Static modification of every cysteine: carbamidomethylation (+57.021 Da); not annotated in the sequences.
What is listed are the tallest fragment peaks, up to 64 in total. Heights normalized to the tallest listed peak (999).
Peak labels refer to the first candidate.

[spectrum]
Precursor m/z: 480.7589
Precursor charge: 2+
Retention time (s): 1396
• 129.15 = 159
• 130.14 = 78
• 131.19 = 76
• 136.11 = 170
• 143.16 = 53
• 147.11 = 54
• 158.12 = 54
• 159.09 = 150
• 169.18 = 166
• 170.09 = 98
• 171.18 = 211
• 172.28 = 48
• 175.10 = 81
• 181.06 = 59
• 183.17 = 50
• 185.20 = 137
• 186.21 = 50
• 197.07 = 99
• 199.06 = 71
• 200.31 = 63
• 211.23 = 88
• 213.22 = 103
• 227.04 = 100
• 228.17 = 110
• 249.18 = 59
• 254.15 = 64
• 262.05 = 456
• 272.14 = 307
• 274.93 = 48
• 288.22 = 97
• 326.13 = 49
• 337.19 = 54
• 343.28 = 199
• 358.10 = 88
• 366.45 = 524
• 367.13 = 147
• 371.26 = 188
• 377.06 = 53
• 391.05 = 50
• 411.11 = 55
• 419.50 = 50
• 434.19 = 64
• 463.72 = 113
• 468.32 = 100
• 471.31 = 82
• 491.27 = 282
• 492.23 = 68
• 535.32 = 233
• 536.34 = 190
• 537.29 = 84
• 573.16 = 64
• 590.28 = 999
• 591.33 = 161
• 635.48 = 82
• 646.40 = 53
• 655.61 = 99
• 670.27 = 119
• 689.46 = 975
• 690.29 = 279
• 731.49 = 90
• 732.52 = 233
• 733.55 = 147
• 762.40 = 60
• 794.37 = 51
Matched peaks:
175.10  y1 +R
262.05  y2 +S
377.06  y3 +D
491.27  y4 +N
590.28  y5 +V
689.46  y6 +V
159.09  b2 +TG
272.14  b3 +I
371.26  b4 +V
158.12  y1-NH3
254.15  b3-H2O
343.28  a4
492.23  y4 iso1
591.33  y5 iso1
690.29  y6 iso1
ID: TGIVVNDSR
Certainty: 99%
Precursor mass error: -0.4 ppm | Explained intensity: 46% | Observed mass: 959.503 Da | Order not shown by the fragments: T1-G2

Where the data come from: This sample is of Methylorubrum extorquens PA1 origin. The sample: strain: PA1; material: bacterial cells. Protease for the digest: trypsin. Recorded with HCD fragmentation (instrument: Orbitrap Fusion). Expect fragment mass errors of up to 0.5 m/z.